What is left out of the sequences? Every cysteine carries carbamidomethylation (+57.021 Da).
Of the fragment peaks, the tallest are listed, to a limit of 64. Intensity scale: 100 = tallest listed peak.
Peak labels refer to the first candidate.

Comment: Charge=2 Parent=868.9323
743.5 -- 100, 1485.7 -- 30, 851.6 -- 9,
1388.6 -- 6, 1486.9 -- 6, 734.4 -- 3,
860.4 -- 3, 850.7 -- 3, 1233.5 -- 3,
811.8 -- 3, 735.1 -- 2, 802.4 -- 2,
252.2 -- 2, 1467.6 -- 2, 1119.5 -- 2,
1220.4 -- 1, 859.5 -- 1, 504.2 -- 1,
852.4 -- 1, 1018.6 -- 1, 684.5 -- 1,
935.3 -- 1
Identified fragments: 504.2 y5, 802.4 y8, 1388.6 y14, 1485.7 y15, 743.5 y15(2+), 811.8 y16(2+), 935.3 b9, 1233.5 b12, 734.4 y15-18(2+), 1486.9 y15 isotope
Call: NHPPATTSEGQITQGAK
Est. probability: 0.99
Molecular formula: C72H117N23O27
Cleavages seen: 5 of 16
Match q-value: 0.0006
Observed mass: 1735.850 Da

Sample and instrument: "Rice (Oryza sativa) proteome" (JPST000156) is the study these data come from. Sample source (organism): Oryza sativa. Tryptic digests of cultured rice cell proteins, optionally fractionated by SCX or IEF; nanoLC-MS/MS on an LTQ Orbitrap hybrid ion trap-orbitrap. The sample: material: undifferentiated cultured cells; extract: tryptic digest; fraction: IEF fraction 4. The digestion used trypsin. Recorded on LTQ Orbitrap. Expect fragment mass errors of up to 0.5 m/z.